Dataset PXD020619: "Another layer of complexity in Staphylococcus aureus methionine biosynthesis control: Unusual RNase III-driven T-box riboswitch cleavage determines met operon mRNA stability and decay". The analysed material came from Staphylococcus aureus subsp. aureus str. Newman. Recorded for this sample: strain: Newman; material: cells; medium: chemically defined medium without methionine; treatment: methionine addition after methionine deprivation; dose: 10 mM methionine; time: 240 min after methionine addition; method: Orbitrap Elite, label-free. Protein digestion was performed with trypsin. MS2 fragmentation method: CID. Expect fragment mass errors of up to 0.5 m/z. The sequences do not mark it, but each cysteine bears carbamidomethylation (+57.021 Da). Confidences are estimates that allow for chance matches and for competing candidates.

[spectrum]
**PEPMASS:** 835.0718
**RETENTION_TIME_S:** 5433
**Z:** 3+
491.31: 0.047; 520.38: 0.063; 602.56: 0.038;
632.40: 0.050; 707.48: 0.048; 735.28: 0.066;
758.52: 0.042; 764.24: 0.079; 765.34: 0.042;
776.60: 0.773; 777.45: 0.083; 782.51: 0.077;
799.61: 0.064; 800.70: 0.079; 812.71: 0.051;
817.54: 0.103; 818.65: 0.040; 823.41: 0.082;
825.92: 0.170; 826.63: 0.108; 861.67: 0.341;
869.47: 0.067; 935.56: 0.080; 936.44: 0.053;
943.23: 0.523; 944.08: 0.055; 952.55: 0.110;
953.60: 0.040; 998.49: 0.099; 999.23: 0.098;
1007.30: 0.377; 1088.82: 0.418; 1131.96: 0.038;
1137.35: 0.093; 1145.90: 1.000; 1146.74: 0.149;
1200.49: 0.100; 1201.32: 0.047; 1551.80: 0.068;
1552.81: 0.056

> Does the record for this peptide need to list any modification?
No, none to report.

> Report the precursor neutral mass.
M = (m/z − 1.00728) × 3 = 2502.194 Da.

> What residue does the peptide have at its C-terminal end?
It is lysine (K).

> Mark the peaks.
y4	520.38
y13	1551.80
y13²⁺	776.60
y14²⁺ +V	825.92
y17²⁺ +QYA	1007.30
y18²⁺ +Y	1088.82
y19²⁺ +N	1145.90
b4	491.31
b8	952.55
b8-NH3	935.56
y15²⁺ or b15²⁺	861.67
y16²⁺ or b16²⁺	943.23
b8-NH3 iso1	936.44
b8 iso1	953.60
y13 iso1	1552.81

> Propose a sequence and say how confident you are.
NVNYQYAVPSYSPTHYVPEFK [firm]

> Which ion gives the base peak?
m/z 1145.90 represents y19²⁺, namely the last 19 residues (NYQYAVPSYSPTHYVPEFK), charge 2+.

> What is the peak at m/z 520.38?
m/z 520.38 is y4: the last 4 residues (PEFK), charge 1+.

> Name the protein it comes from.
Extracellular matrix protein-binding protein emp (ssp, A6QF98), residues 312 to 332.